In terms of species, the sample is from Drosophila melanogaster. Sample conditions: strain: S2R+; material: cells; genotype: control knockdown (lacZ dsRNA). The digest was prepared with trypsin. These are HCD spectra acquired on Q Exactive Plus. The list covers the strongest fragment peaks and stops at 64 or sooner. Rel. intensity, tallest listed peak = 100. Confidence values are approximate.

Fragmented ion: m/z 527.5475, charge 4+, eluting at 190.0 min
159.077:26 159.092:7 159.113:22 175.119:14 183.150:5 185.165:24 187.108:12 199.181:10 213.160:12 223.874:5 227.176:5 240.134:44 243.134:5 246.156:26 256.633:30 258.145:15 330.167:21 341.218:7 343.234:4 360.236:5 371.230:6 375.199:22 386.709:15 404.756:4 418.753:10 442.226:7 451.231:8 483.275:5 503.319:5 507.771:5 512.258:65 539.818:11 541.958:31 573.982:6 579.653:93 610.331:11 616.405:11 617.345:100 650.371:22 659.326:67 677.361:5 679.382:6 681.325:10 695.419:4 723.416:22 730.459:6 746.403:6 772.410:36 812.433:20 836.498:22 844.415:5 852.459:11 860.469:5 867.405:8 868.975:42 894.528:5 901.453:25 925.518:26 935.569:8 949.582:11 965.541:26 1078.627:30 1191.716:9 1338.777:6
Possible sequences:
* ASVLLNRPELLELFHEAR, confident, 99%
PTMs: none | Explained intensity: 77% | Bond coverage: 14 of 17 | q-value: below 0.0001 | Source protein: alpha-1,2-Mannosidase (Edem1, M9PG98) | Position in protein: 273-290 | Species: Drosophila melanogaster | Precursor neutral mass: 2106.161 Da
Fragment ions:
159.077 26 b2
159.092 7 ?
159.113 22 int(SV-28)
175.119 14 y1
183.150 5 ?
185.165 24 int(VL-28)
187.108 12 int(SV)
199.181 10 int(LL-28)
213.160 12 int(VL)
223.874 5 ?
227.176 5 int(LL)
240.134 44 b3-18
243.134 5 int(EL)
246.156 26 y2
256.633 30 y4(2+)
258.145 15 b3
330.167 21 y5(2+)
341.218 7 int(LLN)
343.234 4 a4
360.236 5 ?
371.230 6 b4
375.199 22 y3
386.709 15 y6(2+)
404.756 4 ?
418.753 10 ?
442.226 7 y7-18(2+)
451.231 8 y7(2+)
483.275 5 ?
503.319 5 ?
507.771 5 y8(2+)
512.258 65 y4
539.818 11 ?
541.958 31 y13(3+)
573.982 6 ?
579.653 93 y14(3+)
610.331 11 ?
616.405 11 ?
617.345 100 y15(3+)
650.371 22 y16(3+)
659.326 67 y5
677.361 5 y11(2+)
679.382 6 y17(3+)
681.325 10 ?
695.419 4 ?
723.416 22 ?
730.459 6 ?
746.403 6 y12-18(2+)
772.410 36 y6
812.433 20 y13(2+)
836.498 22 ?
844.415 5 ?
852.459 11 ?
860.469 5 y14-17(2+)
867.405 8 ?
868.975 42 y14(2+)
894.528 5 ?
901.453 25 y7
925.518 26 y15(2+)
935.569 8 ?
949.582 11 ?
965.541 26 ?
1078.627 30 ?
1191.716 9 ?
1338.777 6 ?